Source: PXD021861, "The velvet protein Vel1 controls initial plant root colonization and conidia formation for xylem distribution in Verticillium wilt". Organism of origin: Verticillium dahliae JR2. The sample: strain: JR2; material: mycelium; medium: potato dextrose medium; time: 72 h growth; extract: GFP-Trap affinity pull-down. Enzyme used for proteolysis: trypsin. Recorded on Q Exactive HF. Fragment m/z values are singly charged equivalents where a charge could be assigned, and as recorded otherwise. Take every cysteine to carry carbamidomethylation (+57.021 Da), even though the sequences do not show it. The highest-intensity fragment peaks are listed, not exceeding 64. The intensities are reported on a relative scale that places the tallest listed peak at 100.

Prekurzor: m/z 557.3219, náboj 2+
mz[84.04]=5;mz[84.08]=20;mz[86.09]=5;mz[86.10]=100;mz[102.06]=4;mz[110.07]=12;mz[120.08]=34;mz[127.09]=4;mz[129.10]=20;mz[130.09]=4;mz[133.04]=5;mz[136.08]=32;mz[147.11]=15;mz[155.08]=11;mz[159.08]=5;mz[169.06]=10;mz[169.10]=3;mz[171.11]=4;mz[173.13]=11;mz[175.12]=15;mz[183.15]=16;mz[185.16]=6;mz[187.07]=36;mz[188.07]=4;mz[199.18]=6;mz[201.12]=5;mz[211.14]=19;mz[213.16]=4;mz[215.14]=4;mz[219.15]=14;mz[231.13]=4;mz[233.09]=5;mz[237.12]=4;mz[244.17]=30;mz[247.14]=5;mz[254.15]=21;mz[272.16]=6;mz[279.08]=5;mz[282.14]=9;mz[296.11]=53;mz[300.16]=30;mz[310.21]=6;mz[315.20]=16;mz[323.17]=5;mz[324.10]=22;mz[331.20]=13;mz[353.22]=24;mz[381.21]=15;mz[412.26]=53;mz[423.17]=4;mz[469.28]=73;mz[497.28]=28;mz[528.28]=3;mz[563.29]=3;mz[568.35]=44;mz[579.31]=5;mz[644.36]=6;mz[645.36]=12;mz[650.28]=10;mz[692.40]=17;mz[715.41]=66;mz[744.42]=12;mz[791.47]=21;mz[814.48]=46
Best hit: EGIVFVGPPAK 0.90
Modified residues: none
Elemental formula: C53H84N12O14
Matched intensity: 64%
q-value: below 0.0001
Order not shown by the fragments: E1-G2, P9-A10
Ions assigned:
mz[84.04]=5 immonium E-H2O;mz[84.08]=20 immonium K-NH3;mz[86.09]=5 ?;mz[86.10]=100 immonium L/I;mz[102.06]=4 a1;mz[110.07]=12 ?;mz[120.08]=34 immonium F;mz[127.09]=4 int. GP-CO;mz[129.10]=20 y1-H2O;mz[130.09]=4 y1-NH3;mz[133.04]=5 ?;mz[136.08]=32 ?;mz[147.11]=15 y1;mz[155.08]=11 int. GP;mz[159.08]=5 a2;mz[169.06]=10 b2-H2O;mz[169.10]=3 int. PA;mz[171.11]=4 int. GI;mz[173.13]=11 ?;mz[175.12]=15 ?;mz[183.15]=16 ?;mz[185.16]=6 int. IV-CO;mz[187.07]=36 b2;mz[188.07]=4 ?;mz[199.18]=6 ?;mz[201.12]=5 y2-NH3;mz[211.14]=19 ?;mz[213.16]=4 int. IV;mz[215.14]=4 ?;mz[219.15]=14 int. VF-CO;mz[231.13]=4 ?;mz[233.09]=5 ?;mz[237.12]=4 ?;mz[244.17]=30 ?;mz[247.14]=5 int. VF;mz[254.15]=21 int. VGP;mz[272.16]=6 a3;mz[279.08]=5 ?;mz[282.14]=9 b3-H2O;mz[296.11]=53 ?;mz[300.16]=30 b3;mz[310.21]=6 ?;mz[315.20]=16 y3;mz[323.17]=5 int. GPPA;mz[324.10]=22 ?;mz[331.20]=13 ?;mz[353.22]=24 ?;mz[381.21]=15 b4-H2O;mz[412.26]=53 y4;mz[423.17]=4 ?;mz[469.28]=73 y5;mz[497.28]=28 ?;mz[528.28]=3 b5-H2O;mz[563.29]=3 ?;mz[568.35]=44 y6;mz[579.31]=5 ?;mz[644.36]=6 ?;mz[645.36]=12 b6;mz[650.28]=10 ?;mz[692.40]=17 ?;mz[715.41]=66 y7;mz[744.42]=12 ?;mz[791.47]=21 ?;mz[814.48]=46 y8